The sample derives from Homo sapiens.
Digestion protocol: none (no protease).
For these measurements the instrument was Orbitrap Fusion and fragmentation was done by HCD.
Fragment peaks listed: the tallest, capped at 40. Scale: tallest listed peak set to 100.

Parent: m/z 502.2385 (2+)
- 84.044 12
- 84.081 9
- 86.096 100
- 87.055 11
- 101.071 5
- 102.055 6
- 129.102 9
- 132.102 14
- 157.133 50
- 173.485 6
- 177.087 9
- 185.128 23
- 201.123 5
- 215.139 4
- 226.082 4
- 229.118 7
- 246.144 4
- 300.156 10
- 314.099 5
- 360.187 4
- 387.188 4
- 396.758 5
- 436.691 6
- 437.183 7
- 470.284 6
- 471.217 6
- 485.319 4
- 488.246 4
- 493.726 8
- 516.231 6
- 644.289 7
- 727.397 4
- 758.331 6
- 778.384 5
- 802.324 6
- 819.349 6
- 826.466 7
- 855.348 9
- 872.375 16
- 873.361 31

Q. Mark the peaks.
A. 86.096 is imm. L/I, 157.133 is a2, 185.128 is b2, 872.375 is b8, 132.102 is y1, 84.044 is imm. E-H2O, 87.055 is imm. N, 300.156 is b3, 855.348 is b8-NH3, 493.726 is precursor-NH3++, 229.118 is y2-NH3, 644.289 is b6, 758.331 is b7, 102.055 is imm. E, 471.217 is y4-NH3, 516.231 is b5, 819.349 is y7, 802.324 is y7-NH3, 101.071 is imm. Q, 246.144 is y2, 387.188 is b4, 360.187 is y3, 488.246 is y4

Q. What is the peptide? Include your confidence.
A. {"ALDSEQNNI": "99%"}

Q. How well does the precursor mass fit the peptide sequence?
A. Theory gives m/z 502.2382; the error is then +0.6 ppm.

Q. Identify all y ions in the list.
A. y1, y2, y3, y4 and y7.

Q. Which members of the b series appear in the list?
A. b2, b3, b4, b5, b6, b7 and b8.